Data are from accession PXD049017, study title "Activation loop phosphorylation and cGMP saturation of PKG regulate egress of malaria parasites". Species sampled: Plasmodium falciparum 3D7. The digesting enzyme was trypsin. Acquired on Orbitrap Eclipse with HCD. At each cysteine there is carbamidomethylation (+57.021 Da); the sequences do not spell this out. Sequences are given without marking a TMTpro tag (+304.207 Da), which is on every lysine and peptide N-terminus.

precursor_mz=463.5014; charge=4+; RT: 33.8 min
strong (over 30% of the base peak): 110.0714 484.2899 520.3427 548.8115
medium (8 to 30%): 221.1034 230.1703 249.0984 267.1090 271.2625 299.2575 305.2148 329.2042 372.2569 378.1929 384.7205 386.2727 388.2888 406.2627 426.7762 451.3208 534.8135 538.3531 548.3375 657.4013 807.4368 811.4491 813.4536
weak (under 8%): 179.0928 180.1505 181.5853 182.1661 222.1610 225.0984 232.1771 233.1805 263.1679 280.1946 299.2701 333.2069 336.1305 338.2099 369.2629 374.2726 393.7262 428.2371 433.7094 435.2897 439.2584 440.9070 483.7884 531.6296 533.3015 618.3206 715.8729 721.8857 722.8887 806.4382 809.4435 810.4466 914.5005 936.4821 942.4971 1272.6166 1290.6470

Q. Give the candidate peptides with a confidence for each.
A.
1. KDDEHS[+79.9663]K (0.99)

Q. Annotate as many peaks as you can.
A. 110.0714 (imm H), 484.2899 (b3^2+), 520.3427 (y2-H3PO4), 548.8115 (b4^2+), 451.3208 (y1), 305.2148 (cleaved tag), 249.0984 (int. EH-H2O), 329.2042 (y3-H3PO4^2+), 267.1090 (int. EH), 657.4013 (y3-H3PO4), 378.1929 (y3^2+), 426.7762 (b2^2+), 393.7262 (y4-H3PO4^2+), 369.2629 (b1^2+), 618.3206 (y2), 433.7094 (y4-H2O^2+)

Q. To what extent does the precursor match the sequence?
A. The m/z should be 463.5012 in theory, so the error is +0.4 ppm.

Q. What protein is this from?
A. Uncharacterized protein (PF3D7_0723400, Q8IBL9), residues 87 to 93.